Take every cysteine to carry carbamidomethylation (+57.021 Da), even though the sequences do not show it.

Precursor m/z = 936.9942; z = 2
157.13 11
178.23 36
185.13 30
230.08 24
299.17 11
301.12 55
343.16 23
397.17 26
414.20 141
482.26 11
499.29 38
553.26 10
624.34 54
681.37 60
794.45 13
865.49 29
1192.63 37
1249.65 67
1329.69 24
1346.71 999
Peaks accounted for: a2 at 157.13; b2 at 185.13; internal ND at 230.08; b3 at 299.17; internal AND at 301.12; internal NDI at 343.16; b4-NH3 at 397.17; b4 at 414.20; internal PGPTEA at 553.26; b6 at 624.34; b7 at 681.37; y8 at 794.45; y9 at 865.49; b12 at 1192.63; b13 at 1249.65; b14-NH3 at 1329.69; b14 at 1346.71
Putative peptide: IANDIPGPTEAIGPPSPAR
Reliability: 99%
Could also be: none
Modifications: none; Elemental formula: C82H133N23O27; Calculated mass: 1871.9741 Da; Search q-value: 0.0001; Protein match: Uncharacterized protein LOC113495895 (LOC113495895, A0A7E5VRC4); Protein positions: 1243-1261; Measured neutral mass: 1871.974 Da; Order taken from the database: I1-A2, I5-P6, P8-E10, P15-R19

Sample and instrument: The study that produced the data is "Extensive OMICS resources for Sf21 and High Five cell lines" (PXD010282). The study covers Spodoptera frugiperda and Trichoplusia ni. Experimental condition: strain: High Five; material: cells; extract: tryptic peptides, high pH reversed-phase prefractionated; method: MaxQuant Andromeda peak list, HCD FTMS. Cleavage enzyme: trypsin. Note that fragments of known charge are reported as if singly charged.